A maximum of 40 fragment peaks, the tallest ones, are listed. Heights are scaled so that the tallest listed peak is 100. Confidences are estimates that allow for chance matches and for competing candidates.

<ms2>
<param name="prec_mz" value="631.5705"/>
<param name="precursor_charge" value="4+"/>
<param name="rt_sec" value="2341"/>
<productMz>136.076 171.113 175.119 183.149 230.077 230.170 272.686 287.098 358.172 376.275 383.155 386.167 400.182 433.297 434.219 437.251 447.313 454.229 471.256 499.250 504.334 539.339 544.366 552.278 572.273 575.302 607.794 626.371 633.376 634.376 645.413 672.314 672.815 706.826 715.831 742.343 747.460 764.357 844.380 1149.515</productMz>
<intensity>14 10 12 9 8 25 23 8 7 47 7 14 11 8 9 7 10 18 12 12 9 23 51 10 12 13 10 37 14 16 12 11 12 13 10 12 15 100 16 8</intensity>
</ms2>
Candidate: (tmt)-QEGWHFEAESAEGPLSYK(tmt)
Estimated confidence: 99%
Modifications: a TMT 6/10/11-plex tag on the N-terminus and a TMT 6/10/11-plex tag on K18; Formula: C109[13C]8H169N25[15N]2O35; Theoretical neutral mass: 2522.2483 Da; Share of listed intensity explained: 37%; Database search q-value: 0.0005; Measured neutral mass: 2522.253 Da
Matched peaks: imm Y at 136.076 | cleaved tag at 230.170 | y1 at 376.275 | b5(2+) at 434.219 | y2 at 539.339 | b7(2+) at 572.273 | b8(2+) at 607.794 | y3 at 626.371 | b9(2+) at 672.314 | b9(2+)+i at 672.815 | b10-H2O(2+) at 706.826 | b10(2+) at 715.831 | b11-H2O(2+) at 742.343 | b13(2+) at 844.380
Probably co-isolated: (tmt)-SFGLLNGGDSATPAK(tmt) (3+), giving y2 at 447.313 | y3 at 544.366 | b4 at 634.376 | y4 at 645.413 | b5 at 747.460

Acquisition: The sample was sourced from Oceanidesulfovibrio marinus. Conditions of this sample: run type: fraction series; strain: CS1; material: cells. Protease: trypsin. Run on Q Exactive Plus, fragmented with HCD.